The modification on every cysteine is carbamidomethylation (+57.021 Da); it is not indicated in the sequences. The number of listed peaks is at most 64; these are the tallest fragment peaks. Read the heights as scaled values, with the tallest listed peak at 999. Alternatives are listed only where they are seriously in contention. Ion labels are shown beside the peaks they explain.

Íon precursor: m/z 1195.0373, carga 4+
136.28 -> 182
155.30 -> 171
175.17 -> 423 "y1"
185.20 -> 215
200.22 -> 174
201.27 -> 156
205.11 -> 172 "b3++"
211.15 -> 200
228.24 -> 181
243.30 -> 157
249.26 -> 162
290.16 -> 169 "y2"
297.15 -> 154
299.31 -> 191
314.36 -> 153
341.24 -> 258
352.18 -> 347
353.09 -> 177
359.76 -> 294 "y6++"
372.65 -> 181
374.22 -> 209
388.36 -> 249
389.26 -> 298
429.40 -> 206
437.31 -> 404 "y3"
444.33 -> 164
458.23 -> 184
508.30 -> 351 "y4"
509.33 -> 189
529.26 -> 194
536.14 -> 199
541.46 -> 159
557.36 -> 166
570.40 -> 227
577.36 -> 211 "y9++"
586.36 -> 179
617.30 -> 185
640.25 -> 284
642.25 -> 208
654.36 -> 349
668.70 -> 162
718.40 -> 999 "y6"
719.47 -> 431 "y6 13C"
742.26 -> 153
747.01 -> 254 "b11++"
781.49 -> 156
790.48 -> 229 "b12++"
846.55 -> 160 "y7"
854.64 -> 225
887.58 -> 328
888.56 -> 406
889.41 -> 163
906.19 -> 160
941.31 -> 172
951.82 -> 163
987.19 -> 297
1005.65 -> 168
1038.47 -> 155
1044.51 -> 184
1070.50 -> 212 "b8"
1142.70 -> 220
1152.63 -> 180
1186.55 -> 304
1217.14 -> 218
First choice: HDREQYQLFCDSFPFETTPDQAQAINAVLSDM[Oxidation]CQPLAM[Oxidation]DR
Reliability: high, 90%
Next best: n/a
Elemental formula: C203H306N56O70S4; Calculated monoisotopic mass: 4776.0989 Da; Error: +4.4 ppm; Neutral mass: 4776.120 Da

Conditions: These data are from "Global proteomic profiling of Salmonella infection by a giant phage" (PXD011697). Species of origin: Salmonella phage SPN3US. Sample details: material: cells; medium: M9CA medium with glucose. Digestion protease: trypsin. The spectra were recorded on Orbitrap Fusion Lumos. Fragment tolerance: 0.5 m/z.